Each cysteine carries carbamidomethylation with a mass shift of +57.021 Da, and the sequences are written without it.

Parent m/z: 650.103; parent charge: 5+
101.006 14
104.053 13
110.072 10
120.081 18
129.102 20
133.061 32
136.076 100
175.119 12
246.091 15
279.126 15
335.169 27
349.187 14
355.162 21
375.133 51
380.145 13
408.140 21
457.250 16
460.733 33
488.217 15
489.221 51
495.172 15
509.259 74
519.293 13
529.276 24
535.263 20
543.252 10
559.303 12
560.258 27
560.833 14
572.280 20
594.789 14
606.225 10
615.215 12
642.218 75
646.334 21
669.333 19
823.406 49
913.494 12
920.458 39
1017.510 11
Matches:
1) [Acetyl]-SDYSTGGPPPGPPPPAGGGGGAGGAGGGPPPGPPGAGDR - 60%
2) something else - 40%
Marked peaks:
m/z 136.076: imm Y
m/z 175.119: y1+
m/z 335.169: y7++
m/z 349.187: GPPP internal
m/z 380.145: a3+
m/z 408.140: b3+
m/z 460.733: y10++
m/z 495.172: b4+
m/z 509.259: y11++
m/z 572.280: y6+
m/z 594.789: y14++
m/z 669.333: y7+
m/z 823.406: y9+
m/z 920.458: y10+
m/z 1017.510: y11+

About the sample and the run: Species of origin: Homo sapiens. Sample conditions: material: cells; strain: 143B.TK- and its rho0 derivative (mixed); method: SILAC labelling, Q Exactive; silac mix: rho0 cells versus parental 143B.TK- cells. The proteins were cleaved with trypsin. The data were collected using HCD fragmentation.